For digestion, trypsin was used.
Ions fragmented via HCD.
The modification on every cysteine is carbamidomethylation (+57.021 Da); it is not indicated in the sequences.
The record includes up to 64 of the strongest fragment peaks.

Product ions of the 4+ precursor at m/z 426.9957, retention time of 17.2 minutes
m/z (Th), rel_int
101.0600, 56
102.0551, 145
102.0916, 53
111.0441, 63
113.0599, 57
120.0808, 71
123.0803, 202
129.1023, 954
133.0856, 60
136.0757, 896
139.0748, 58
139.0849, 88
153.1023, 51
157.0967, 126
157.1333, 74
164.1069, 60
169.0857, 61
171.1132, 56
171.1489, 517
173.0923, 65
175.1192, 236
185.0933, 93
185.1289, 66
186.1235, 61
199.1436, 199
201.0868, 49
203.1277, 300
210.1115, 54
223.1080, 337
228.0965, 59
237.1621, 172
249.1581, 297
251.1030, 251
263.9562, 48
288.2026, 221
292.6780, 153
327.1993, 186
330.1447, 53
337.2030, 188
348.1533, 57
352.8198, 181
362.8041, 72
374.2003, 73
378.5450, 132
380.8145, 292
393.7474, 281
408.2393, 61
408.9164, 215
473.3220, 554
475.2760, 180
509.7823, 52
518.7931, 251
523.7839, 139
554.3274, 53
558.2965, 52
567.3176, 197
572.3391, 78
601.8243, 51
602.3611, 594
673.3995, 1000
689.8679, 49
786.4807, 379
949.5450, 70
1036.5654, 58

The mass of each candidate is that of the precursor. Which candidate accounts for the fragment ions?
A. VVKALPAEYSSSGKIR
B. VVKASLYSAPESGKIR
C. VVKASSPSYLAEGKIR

C
Counting the matched b and y ions gives 6 for A, 6 for B and 17 for C.

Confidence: very high
Ions assigned:
  175.1192 y1
  288.2026 y2
  473.3220 y4
  237.1621 y4++
  602.3611 y5
  673.3995 y6
  337.2030 y6++
  786.4807 y7
  393.7474 y7++
  949.5450 y8
  475.2760 y8++
  518.7931 y9++
  567.3176 y10++
  378.5450 y10+++
  689.8679 y13++
  199.1436 b2
  572.3391 b6
  292.6780 y5-H2O++
  509.7823 y9-H2O++
  601.8243 y11-H2O++
  554.3274 b6-H2O
  171.1489 a2
  157.0967 int SP-CO
  157.1333 int LA-CO
  173.0923 int AE-CO
  185.0933 int SP
  185.1289 int LA
  186.1235 int GK
  201.0868 int AE
  223.1080 int SY-CO
  251.1030 int SY
  330.1447 int PSY-H2O
  348.1533 int PSY
  374.2003 int KASS
  102.0551 imm E
  136.0757 imm Y